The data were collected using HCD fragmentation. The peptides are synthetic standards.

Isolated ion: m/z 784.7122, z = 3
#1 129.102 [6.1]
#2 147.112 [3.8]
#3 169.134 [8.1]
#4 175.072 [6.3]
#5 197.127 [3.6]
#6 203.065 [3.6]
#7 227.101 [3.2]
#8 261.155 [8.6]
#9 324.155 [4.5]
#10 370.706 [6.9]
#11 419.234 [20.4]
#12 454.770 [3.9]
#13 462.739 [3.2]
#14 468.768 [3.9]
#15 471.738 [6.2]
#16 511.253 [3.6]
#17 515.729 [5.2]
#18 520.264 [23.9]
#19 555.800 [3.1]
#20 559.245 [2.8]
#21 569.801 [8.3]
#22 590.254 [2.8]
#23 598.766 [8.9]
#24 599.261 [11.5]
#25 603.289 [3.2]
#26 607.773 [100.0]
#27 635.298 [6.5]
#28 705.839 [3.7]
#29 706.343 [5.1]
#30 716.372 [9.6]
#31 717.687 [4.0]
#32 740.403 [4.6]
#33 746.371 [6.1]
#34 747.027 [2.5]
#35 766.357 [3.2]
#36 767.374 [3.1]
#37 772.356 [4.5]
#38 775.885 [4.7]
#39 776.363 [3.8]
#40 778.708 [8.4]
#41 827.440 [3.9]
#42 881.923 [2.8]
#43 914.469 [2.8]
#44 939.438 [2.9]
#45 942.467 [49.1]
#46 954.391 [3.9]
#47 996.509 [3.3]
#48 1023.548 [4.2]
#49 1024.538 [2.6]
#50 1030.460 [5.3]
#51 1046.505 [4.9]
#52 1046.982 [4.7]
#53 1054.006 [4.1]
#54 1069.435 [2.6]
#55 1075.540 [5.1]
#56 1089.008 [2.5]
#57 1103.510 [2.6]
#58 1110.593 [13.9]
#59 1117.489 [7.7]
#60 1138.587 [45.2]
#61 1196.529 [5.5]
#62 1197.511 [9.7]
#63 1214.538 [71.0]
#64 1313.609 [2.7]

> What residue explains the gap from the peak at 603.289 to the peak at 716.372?
The interval measures 113.083 and matches leucine or isoleucine (L/I), residue mass 113.084.

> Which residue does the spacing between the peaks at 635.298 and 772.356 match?
The gap amounts to 137.058; the matching residue is histidine (H) at residue mass 137.059.

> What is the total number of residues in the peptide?
Number of residues: 22.

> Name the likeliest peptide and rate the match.
DSPFRLPEPVPSGSNHSTGENK
Match probability: 99%

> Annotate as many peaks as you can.
y1+ +K at 147.112 | y2+ +N at 261.155 | y6+ at 635.298 | y7+ +H at 772.356 | y10+ +GSN at 1030.460 | y10++ at 515.729 | y11+ +S at 1117.489 | y11++ at 559.245 | y12+ +P at 1214.538 | y12++ at 607.773 | y13+ +V at 1313.609 | y14++ +P at 705.839 | y20++ at 1075.540 | y21+++ +S at 746.371 | b2+ +DS at 203.065 | b5+ +PFR at 603.289 | b6+ +L at 716.372 | b8+ +PE at 942.467 | b8++ at 471.738 | b9++ +P at 520.264 | b10+ +V at 1138.587 | b10++ at 569.801 | b21++ at 1103.510 | y1-H2O+ at 129.102 | y12-H2O+ at 1196.529 | y12-NH3+ at 1197.511 | y12-H2O++ at 598.766 | y12-NH3++ at 599.261 | b8-H2O++ at 462.739 | b9-H2O++ at 511.253 | a2+ at 175.072 | a8+ at 914.469 | a10+ at 1110.593 | prec-H2O+++ at 778.708 | int(PV-CO) at 169.134 | int(PV) at 197.127 | int(PE) at 227.101 | int(PEP) at 324.155 | int(PFRLPE) at 740.403 | y14++ iso1 at 706.343